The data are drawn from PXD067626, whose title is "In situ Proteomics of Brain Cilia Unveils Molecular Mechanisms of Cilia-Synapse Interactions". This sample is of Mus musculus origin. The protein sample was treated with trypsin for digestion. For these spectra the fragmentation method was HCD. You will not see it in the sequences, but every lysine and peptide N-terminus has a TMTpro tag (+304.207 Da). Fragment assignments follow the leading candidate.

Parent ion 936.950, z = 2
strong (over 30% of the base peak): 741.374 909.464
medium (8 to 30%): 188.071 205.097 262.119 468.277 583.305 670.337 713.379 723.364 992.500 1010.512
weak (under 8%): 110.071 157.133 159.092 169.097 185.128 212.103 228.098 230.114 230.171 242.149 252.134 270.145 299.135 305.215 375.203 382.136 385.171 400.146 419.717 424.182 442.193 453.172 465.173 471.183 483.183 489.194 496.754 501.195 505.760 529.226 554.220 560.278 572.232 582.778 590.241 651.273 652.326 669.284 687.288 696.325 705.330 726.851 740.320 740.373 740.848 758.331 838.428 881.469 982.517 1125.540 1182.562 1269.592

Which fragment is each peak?
157.133 [AL-CO internal]; 159.092 [W immonium]; 169.097 [AP internal]; 185.128 [AL internal]; 205.097 [y(1)]; 212.103 [GTA-H2O internal]; 230.114 [GTA internal]; 242.149 [ALG internal]; 252.134 [PAT-H2O internal]; 262.119 [y(2)]; 270.145 [PAT internal]; 305.215 [intact tag]; 375.203 [y(3)]; 385.171 [PATD internal]; 442.193 [PATDG internal]; 468.277 [b(1)]; 529.226 [PATDGS internal]; 583.305 [b(2)]; 652.326 [b(3)-H2O]; 670.337 [b(3)]; 713.379 [a(4)]; 723.364 [b(4)-H2O]; 741.374 [b(4)]; 838.428 [b(5)]; 881.469 [a(6)]; 909.464 [b(6)]; 982.517 [a(7)]; 992.500 [b(7)-H2O]; 1010.512 [b(7)]; 1125.540 [b(8)]; 1182.562 [b(9)]; 1269.592 [b(10)]

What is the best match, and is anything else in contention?
1. YDSAPATDGSGTALGW [0.99]

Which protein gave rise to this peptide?
Streptavidin (P22629, Streptomyces avidinii), residues 84 to 99.

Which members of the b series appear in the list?
b1, b2, b3, b4, b5, b6, b7, b8, b9 and b10.

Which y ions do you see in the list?
y1, y2 and y3.

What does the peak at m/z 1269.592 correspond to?
The signal at m/z 1269.592 corresponds to b(10), namely the first 10 residues (YDSAPATDGS), charge 1+.